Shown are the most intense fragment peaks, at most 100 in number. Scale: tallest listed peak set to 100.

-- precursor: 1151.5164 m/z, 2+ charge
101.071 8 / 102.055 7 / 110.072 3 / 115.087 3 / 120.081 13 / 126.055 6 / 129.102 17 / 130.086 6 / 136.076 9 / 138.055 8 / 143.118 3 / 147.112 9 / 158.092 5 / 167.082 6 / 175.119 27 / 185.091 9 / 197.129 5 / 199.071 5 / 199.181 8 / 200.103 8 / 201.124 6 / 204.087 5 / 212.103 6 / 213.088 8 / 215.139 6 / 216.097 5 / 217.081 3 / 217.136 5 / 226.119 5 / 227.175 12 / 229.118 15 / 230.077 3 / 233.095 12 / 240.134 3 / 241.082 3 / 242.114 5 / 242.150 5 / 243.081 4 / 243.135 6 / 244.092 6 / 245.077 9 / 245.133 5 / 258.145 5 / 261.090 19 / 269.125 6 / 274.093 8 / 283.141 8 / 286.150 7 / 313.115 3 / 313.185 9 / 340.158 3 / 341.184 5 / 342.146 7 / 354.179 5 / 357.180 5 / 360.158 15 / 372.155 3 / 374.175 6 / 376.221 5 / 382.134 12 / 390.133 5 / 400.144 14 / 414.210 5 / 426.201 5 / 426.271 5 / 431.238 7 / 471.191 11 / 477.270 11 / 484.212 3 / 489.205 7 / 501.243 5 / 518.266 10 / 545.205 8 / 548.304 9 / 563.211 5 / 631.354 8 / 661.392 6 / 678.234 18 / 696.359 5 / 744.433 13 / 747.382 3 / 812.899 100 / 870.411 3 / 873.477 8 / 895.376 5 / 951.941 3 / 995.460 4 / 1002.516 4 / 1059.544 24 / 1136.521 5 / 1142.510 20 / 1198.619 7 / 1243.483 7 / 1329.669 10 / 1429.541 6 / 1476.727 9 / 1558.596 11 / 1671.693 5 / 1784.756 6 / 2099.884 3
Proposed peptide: (pyro)-QSNSYDMFMRGEEILSGAQR - 0.99
PTMs: cyclisation to pyroglutamate on the N-terminus
Monoisotopic mass: 2301.0154 Da
Precursor error: +1.2 ppm
Share of listed intensity explained: 57%
Bond coverage: 14 of 19
Measured neutral mass: 2301.018 Da
Interpreted peaks: 812.899 y14^2; 175.119 y1; 1059.544 y10; 1142.510 prec-18^2; 678.234 b6; 400.144 b4; 120.081 F immonium; 744.433 y7; 382.134 b4-18; 227.175 int IL; 1558.596 b13; 518.266 y5; 1329.669 y12-17; 136.076 Y immonium; 1476.727 y13-17; 200.103 int AQ; 101.071 Q immonium; 199.181 int IL-28; 545.205 b5-18; 631.354 y6; 873.477 y8; 286.150 y2-17; 431.238 y4; 1198.619 y11-17; 1243.483 b10; 102.055 E immonium; 243.135 int EI; 1429.541 b12; 1784.756 b15; 215.139 int EI-28; 201.124 int LS; 216.097 int SGA; 501.243 y5-17; 199.071 b2; 414.210 y4-17; 1671.693 b14; 563.211 b5; 258.145 int LSG; 158.092 y1-17; 1002.516 y9; 995.460 y17^2; 313.115 b3; 240.134 int LSG-18; 951.941 y16^2; 870.411 y15^2; 747.382 y13^2

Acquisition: Taxon: Homo sapiens. Recorded for this sample: strain: SW480; material: cells; health: colon carcinoma; treatment: KP1339; extract: cytoplasmic fraction; method: Q Exactive shotgun proteomics. The digest was prepared with trypsin. Note that fragmentation was by HCD.